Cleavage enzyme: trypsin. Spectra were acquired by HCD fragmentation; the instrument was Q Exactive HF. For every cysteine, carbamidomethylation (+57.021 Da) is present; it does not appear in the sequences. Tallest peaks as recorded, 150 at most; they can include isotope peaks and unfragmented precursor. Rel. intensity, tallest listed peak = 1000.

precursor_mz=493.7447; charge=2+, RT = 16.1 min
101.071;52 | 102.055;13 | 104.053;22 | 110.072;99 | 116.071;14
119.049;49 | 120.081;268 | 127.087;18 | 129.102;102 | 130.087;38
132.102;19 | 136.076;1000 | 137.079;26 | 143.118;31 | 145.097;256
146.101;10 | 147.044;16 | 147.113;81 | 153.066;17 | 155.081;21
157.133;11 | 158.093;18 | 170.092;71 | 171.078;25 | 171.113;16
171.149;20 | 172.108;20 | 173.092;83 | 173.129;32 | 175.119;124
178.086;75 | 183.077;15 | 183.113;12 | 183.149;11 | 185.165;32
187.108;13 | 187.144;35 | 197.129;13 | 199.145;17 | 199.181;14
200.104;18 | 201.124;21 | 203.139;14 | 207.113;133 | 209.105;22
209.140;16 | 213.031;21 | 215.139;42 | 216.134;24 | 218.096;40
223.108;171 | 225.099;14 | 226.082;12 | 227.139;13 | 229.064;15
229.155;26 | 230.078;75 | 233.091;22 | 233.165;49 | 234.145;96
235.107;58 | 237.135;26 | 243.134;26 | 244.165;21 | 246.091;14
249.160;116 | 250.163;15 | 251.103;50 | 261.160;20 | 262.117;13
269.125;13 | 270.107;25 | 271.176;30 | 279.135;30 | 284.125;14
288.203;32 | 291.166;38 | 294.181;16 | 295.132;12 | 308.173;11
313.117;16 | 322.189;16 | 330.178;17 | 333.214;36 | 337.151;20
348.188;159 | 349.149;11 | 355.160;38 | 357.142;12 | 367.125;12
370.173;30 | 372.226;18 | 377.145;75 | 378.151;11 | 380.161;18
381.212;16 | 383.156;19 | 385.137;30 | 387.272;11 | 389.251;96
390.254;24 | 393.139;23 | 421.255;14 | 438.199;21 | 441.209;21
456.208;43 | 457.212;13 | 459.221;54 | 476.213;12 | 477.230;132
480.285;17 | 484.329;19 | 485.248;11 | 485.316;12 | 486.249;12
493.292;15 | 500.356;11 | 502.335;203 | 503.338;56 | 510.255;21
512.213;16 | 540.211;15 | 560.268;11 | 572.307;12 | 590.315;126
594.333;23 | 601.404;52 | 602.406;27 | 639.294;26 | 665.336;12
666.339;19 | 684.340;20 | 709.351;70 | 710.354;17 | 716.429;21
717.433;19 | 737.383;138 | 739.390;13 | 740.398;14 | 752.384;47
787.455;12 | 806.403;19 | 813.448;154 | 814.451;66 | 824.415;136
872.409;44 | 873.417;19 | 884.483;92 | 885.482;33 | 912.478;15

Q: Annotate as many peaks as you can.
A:
102.06,Imm-E
120.08,Imm-F
129.10,y1-H2O
130.09,y1-NH3
136.08,Imm-Y
137.08,Imm-Y 13C
147.11,y1
207.11,a2
235.11,b2
294.18,y2
330.18,b3-H2O
348.19,b3
381.21,y3
459.22,b4-H2O
477.23,b4
510.26,y4
639.29,y5
752.38,y6

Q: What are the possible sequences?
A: AYLEESFK
P(correct): 99%
Lower-ranked matches: -
Another precursor seems to contribute: YSFLEGGSK (2+, m/z 494.24): y2 234.15, b2 251.10, y3 291.17, y6 590.32, y7 737.38, y8 824.42